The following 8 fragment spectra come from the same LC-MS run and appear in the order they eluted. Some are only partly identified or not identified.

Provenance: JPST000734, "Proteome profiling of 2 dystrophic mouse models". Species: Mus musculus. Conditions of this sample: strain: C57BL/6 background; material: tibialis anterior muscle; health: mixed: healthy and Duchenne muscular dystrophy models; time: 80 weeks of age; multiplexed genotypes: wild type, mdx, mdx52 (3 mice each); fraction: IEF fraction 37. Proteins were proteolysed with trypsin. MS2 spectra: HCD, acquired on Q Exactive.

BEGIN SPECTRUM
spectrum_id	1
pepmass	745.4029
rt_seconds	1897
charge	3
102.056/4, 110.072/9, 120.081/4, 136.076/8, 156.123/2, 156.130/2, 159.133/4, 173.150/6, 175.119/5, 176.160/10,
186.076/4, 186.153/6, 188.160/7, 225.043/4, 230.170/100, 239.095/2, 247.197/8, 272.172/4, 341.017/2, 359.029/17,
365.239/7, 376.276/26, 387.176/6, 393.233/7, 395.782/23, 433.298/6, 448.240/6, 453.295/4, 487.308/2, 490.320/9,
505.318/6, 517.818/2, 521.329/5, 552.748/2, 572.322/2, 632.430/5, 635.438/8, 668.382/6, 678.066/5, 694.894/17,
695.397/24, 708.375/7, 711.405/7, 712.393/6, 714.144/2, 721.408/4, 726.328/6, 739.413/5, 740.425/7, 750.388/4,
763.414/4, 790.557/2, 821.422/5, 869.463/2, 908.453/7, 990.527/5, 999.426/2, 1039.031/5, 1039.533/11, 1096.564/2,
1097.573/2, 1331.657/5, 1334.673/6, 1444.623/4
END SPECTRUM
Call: (tmt)-SYK(succ)AEYEEDK(tmt)GK(tmt)
ID confidence: 85%
Other contenders: none found
Calculated monoisotopic mass: 2233.1723 Da; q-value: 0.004
Peak annotations:
mz,ion
376.28,y1
433.30,y2
790.56,y3
395.78,y3²⁺
453.30,y4²⁺
517.82,y5²⁺
708.38,b3
908.45,b5
1444.62,b9
102.06,imm E
136.08,imm Y
230.17,tag ion

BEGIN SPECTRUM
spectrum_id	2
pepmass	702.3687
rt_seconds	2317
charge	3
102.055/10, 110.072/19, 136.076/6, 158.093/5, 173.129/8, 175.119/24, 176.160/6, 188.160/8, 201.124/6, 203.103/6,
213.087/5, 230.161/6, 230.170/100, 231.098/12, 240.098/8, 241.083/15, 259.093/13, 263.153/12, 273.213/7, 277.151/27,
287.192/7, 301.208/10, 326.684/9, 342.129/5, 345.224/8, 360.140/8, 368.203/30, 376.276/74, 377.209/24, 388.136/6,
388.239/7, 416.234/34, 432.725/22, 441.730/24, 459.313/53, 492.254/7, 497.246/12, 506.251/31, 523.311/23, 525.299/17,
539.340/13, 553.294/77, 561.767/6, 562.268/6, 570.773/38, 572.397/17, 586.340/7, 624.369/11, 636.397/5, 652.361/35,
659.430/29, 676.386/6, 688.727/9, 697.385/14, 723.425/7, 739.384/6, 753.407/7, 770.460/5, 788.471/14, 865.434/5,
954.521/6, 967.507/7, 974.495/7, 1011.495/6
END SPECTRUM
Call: (tmt)-GEHVTEEEIESLM(ox)K(tmt)
ID confidence: 99%
Other contenders: none found
Calculated monoisotopic mass: 2104.0764 Da; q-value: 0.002
Peak annotations:
mz,ion
376.28,y1
523.31,y2
636.40,y3
723.43,y4
287.19,b1
416.23,b2
553.29,b3
277.15,b3²⁺
652.36,b4
326.68,b4²⁺
753.41,b5
377.21,b5²⁺
441.73,b6²⁺
1011.50,b7
506.25,b7²⁺
570.77,b8²⁺
459.31,y2-CH4SO
572.40,y3-CH4SO
659.43,y4-CH4SO
788.47,y5-CH4SO
368.20,b5-H2O²⁺
432.73,b6-H2O²⁺
497.25,b7-H2O²⁺
561.77,b8-H2O²⁺
388.24,a2
525.30,a3
624.37,a4
173.13,internal VT-CO
201.12,internal VT
203.10,internal TE-CO
213.09,internal TE-H2O
231.10,internal TE
241.08,internal EE-H2O
259.09,internal EE
342.13,internal TEE-H2O
360.14,internal TEE
388.14,internal EEE
102.06,imm E
110.07,imm H
230.17,tag ion
562.27,b8-H2O²⁺ 13C

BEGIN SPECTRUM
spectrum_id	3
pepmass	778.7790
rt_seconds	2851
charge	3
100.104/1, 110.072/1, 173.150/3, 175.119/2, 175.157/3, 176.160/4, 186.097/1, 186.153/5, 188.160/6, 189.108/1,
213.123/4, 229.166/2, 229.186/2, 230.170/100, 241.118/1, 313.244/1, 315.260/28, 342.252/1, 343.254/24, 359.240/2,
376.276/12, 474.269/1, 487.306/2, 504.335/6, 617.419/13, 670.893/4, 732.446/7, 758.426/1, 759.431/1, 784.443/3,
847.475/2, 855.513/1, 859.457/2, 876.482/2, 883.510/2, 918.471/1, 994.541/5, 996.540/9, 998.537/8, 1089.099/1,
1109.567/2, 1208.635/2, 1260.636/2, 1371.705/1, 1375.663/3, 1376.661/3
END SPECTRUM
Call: (tmt)-IPE(me)GEK(tmt)VDFDDIQK(tmt)
ID confidence: 75%
Other contenders: (tmt)-IPEGE(me)K(tmt)VDFDDIQK(tmt) (15%)
The site of the modification is ambiguous.
Peak annotations (first sequence):
mz,ion
376.28,y1
504.34,y2
617.42,y3
732.45,y4
847.48,y5
994.54,y6
1109.57,y7
1208.64,y8
876.48,y11²⁺
996.54,y13²⁺
343.25,b1
670.89,b8²⁺
859.46,b11²⁺
487.31,y2-NH3
315.26,a1
213.12,internal PE(me)-CO
241.12,internal PE(me)
784.44,internal PE(me)GEK(tmt)
883.51,internal PE(me)GEK(tmt)V
230.17,tag ion

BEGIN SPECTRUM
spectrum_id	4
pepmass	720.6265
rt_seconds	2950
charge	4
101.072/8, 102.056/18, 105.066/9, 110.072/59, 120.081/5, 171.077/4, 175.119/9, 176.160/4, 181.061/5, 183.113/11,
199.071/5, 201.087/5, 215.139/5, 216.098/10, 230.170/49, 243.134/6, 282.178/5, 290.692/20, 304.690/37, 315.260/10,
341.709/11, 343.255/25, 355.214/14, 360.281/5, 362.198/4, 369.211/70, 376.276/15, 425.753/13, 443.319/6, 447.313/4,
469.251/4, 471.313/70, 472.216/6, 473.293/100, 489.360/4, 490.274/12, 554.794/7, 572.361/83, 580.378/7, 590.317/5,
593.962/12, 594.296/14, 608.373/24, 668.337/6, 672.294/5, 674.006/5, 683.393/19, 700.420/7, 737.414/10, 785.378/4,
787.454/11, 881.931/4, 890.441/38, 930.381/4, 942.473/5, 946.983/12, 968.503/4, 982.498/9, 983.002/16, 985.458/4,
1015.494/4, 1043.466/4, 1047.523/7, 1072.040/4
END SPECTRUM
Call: (tmt)-IQHELEEAEERADIAESQVN(-nh3)K(tmt)
ID confidence: 35%
Other contenders: (tmt)-LQHELEEAEERADIAESQVN(-nh3)K(tmt) (35%)
The sequence fits with Ile and with Leu.
Peak annotations (first sequence):
mz,ion
376.28,y1
473.29,y2
572.36,y3
700.42,y4
787.45,y5
1015.49,y16²⁺
1072.04,y17²⁺
343.26,b1
471.31,b2
608.37,b3
304.69,b3²⁺
737.41,b4
369.21,b4²⁺
425.75,b5²⁺
490.27,b6²⁺
554.79,b7²⁺
590.32,b8²⁺
890.44,b13²⁺
593.96,b13³⁺
946.98,b14²⁺
982.50,b15²⁺
683.39,y4-NH3
881.93,b13-NH3²⁺
315.26,a1
443.32,a2
580.38,a3
201.09,internal EA
215.14,internal EL-CO
216.10,internal SQ
243.13,internal EL
472.22,internal ERAD
101.07,imm Q
102.06,imm E
110.07,imm H
230.17,tag ion
594.30,b13³⁺ 13C
983.00,b15²⁺ 13C

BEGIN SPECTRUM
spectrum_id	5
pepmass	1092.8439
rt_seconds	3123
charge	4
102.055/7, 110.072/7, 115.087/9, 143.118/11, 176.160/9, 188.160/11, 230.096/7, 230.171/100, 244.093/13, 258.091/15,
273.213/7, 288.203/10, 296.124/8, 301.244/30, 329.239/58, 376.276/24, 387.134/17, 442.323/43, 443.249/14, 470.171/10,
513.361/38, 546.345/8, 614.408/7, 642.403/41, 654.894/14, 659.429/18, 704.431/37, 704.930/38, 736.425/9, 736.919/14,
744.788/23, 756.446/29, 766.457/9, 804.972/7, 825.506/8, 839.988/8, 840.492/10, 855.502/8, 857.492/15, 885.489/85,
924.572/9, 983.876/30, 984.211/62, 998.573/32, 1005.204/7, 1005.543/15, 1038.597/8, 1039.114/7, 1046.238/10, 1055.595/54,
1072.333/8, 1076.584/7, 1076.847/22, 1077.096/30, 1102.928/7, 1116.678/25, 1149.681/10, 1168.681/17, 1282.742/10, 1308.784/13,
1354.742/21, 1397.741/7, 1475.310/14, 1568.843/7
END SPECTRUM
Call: (tmt)-VLAENEIGIGEPC(cam)ETTEPVK(tmt)AAEVPAPIRDLSM(ox)K(tmt) with an M+1 precursor
ID confidence: 80%
Other contenders: none found
Peak annotations:
mz,ion
376.28,y1
736.43,y11²⁺
1005.20,y23³⁺
329.24,b1
442.32,b2
513.36,b3
642.40,b4
756.45,b5
885.49,b6
998.57,b7
1055.60,b8
1168.68,b9
1354.74,b11
546.35,y3-CH4SO
659.43,y4-CH4SO
1308.78,y10-CH4SO
704.43,y11-CH4SO²⁺
301.24,a1
614.41,a4
857.49,a6
387.13,internal EPC(cam)
825.51,internal PVK(tmt)AAE
102.06,imm E
230.17,tag ion
704.93,y11-CH4SO²⁺ 13C
1005.54,y23³⁺ 13C

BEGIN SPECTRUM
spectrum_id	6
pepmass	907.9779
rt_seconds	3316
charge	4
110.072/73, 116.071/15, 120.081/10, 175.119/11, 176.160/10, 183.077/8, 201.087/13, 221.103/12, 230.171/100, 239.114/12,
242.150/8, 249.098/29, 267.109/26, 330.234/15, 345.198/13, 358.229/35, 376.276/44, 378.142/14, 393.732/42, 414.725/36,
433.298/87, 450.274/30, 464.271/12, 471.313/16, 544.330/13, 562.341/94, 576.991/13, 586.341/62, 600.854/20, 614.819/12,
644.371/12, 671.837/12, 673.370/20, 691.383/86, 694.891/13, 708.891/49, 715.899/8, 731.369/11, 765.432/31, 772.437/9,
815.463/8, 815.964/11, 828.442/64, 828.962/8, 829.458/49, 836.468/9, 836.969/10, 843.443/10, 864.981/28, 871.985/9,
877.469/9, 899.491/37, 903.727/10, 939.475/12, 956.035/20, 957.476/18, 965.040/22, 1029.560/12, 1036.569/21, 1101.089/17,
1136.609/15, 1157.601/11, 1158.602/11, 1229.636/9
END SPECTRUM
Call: (tmt)-QIDQEK(tmt)SELQASLE(me)EAEASLEHEEGK(tmt)
ID confidence: 55%
Other contenders: (tmt)-QIDQEK(tmt)SELQASLEE(me)AEASLEHEEGK(tmt) (35%)
The site of the modification is ambiguous.
Peak annotations (first sequence):
mz,ion
376.28,y1
433.30,y2
562.34,y3
691.38,y4
828.44,y5
414.73,y5²⁺
1157.60,y8
614.82,y9²⁺
358.23,b1
471.31,b2
586.34,b3
843.44,b5
600.85,b6²⁺
644.37,b7²⁺
708.89,b8²⁺
765.43,b9²⁺
829.46,b10²⁺
864.98,b11²⁺
965.04,b13²⁺
1036.57,b14²⁺
1101.09,b15²⁺
1136.61,b16²⁺
544.33,y3-H2O
673.37,y4-H2O
939.48,y6-H2O
899.49,b12-H2O²⁺
956.04,b13-H2O²⁺
330.23,a1
903.73,precursor-NH3⁴⁺
183.08,internal EA-H2O
201.09,internal EA
239.11,internal EH-CO
242.15,internal LQ
249.10,internal EH-H2O
267.11,internal EH
110.07,imm H
230.17,tag ion
1158.60,y8 13C

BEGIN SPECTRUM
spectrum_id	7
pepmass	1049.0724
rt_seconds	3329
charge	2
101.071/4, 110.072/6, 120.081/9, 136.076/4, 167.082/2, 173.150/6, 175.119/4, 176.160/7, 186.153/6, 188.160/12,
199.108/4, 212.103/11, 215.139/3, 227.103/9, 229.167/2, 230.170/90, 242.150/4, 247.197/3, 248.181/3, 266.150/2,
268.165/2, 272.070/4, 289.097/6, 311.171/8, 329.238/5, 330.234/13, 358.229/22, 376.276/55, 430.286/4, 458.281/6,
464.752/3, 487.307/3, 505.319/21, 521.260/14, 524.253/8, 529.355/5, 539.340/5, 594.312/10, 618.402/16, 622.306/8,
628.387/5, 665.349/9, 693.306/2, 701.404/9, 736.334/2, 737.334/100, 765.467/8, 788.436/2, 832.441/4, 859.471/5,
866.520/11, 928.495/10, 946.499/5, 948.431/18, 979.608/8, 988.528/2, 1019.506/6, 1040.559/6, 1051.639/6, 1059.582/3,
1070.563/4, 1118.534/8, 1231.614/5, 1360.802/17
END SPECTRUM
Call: (tmt)-QM(diox)TDPNVALTFLEK(tmt)
ID confidence: 90%
Other contenders: none found
Calculated monoisotopic mass: 2096.1229 Da; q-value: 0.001
Peak annotations:
mz,ion
376.28,y1
505.32,y2
618.40,y3
765.47,y4
866.52,y5
979.61,y6
1360.80,y10
358.23,b1
521.26,b2
622.31,b3
737.33,b4
948.43,b6
1118.53,b8
1231.61,b9
487.31,y2-H2O
330.23,a1
594.31,a3
1040.56,precursor-NH3²⁺
212.10,internal PN
215.14,internal LT
311.17,internal PNV
101.07,imm Q
120.08,imm F
230.17,tag ion

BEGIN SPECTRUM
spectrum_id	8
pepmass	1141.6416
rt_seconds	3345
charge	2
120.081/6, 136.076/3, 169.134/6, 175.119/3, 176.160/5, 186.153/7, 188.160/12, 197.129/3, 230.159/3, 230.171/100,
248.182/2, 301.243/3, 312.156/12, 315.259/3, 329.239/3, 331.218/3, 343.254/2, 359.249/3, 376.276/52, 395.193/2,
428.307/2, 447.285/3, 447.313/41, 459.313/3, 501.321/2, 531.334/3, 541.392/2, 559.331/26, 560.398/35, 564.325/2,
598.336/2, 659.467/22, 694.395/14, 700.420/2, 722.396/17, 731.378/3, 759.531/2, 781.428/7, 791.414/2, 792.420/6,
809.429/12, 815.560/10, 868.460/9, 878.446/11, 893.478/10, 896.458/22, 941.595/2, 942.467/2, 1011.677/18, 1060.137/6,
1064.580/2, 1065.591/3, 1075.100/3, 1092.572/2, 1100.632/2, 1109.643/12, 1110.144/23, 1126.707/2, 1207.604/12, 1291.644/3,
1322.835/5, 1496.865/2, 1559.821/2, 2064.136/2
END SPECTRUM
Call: (tmt)-TK(succ)YSSPVDM(ox)LGVVLAK(tmt)
ID confidence: 90%
Other contenders: none found
Calculated monoisotopic mass: 2281.2645 Da; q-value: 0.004
Peak annotations:
mz,ion
376.28,y1
447.31,y2
560.40,y3
659.47,y4
815.56,y6
331.22,b1
559.33,b2
722.40,b3
809.43,b4
896.46,b5
1092.57,b7
1207.60,b8
359.25,y1-NH3
1011.68,y8-CH4SO
1126.71,y9-CH4SO
1322.84,y11-CH4SO
791.41,b4-H2O
878.45,b5-H2O
1559.82,b12-CH4SO
531.33,a2
694.40,a3
781.43,a4
868.46,a5
1064.58,a7
1109.64,precursor-CH4SO²⁺
169.13,internal PV-CO
197.13,internal PV
312.16,internal PVD
136.08,imm Y
230.17,tag ion
1110.14,precursor-CH4SO²⁺ 13C